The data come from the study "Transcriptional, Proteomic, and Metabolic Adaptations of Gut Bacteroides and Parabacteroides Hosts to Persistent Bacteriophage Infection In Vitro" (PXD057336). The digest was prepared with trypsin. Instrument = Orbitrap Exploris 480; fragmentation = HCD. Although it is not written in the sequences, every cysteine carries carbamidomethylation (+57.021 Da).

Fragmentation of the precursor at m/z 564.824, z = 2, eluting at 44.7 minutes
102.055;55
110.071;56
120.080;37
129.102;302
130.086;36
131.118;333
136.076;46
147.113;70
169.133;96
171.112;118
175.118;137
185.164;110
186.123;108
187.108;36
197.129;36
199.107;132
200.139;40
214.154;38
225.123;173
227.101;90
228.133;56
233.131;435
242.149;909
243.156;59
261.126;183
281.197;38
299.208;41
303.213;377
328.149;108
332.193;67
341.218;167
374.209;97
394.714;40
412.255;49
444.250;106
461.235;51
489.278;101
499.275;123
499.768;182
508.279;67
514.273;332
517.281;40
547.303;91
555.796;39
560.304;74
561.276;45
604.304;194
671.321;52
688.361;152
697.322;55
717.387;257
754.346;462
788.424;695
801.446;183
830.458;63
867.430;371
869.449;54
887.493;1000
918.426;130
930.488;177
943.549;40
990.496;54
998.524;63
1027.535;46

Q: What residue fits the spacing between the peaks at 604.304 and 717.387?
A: The peaks are 113.083 apart, matching leucine or isoleucine (L/I) with residue mass 113.084.

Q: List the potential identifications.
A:
- LQVALDADKR, secure

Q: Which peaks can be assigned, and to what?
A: 175.118 -> y1, 303.213 -> y2, 489.278 -> y4, 604.304 -> y5, 717.387 -> y6, 788.424 -> y7, 394.714 -> y7++, 887.493 -> y8, 444.250 -> y8++, 508.279 -> y9++, 242.149 -> b2, 341.218 -> b3, 412.255 -> b4, 998.524 -> y9-NH3, 499.275 -> y9-H2O++, 499.768 -> y9-NH3++, 225.123 -> b2-NH3, 214.154 -> a2, 171.112 -> internal VA, 200.139 -> internal QV-CO, 228.133 -> internal QV